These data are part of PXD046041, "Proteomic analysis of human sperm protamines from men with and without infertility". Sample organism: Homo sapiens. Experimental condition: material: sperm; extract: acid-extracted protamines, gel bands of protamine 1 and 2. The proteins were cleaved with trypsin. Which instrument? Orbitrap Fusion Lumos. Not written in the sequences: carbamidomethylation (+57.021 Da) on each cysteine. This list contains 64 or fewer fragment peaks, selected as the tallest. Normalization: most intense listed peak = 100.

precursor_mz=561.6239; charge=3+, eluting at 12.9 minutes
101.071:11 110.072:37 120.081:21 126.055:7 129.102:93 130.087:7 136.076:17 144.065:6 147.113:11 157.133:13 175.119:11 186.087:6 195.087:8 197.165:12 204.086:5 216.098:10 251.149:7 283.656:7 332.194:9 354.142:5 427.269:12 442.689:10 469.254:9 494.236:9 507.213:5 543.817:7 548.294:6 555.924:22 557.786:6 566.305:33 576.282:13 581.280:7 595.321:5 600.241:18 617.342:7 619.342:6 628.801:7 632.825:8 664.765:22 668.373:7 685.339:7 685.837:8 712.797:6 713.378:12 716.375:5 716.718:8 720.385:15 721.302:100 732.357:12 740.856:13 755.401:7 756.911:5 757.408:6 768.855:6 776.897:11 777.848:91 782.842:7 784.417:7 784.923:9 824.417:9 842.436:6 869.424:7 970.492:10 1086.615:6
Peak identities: 147.113 y_1 +K | 332.194 y_3 +GQ | 469.254 y_4 +H | 566.305 y_5 +P | 283.656 y_5^2 | 713.378 y_6 +F | 628.801 y_12^2 | 685.339 y_13^2 +L | 427.269 b_4 | 668.373 b_7 +PSG | 755.401 b_8 +S | 842.436 b_9 +S | 970.492 b_10 +Q | 129.102 y_1-H2O | 130.087 y_1-NH3 | 740.856 y_14-NH3^2 | 824.417 b_9-H2O | 101.071 immonium Q | 110.072 immonium H | 120.081 immonium F | 685.837 y_13^2 isotope
ID: KGQLPSGSSQFPHGQK (99%)
Chemical formula: C73H115N23O23 | Share of listed intensity explained: 38% | Protein match: Semenogelin-2 (SEMG2, Q02383) | Residues: 29-44 | Protein's organism: Homo sapiens | Precursor neutral mass: 1681.850 Da | Peptide ends: one end was not made by the enzyme | Order not fixed by the main ion series: K1-Q3, P5-G7, G14-Q15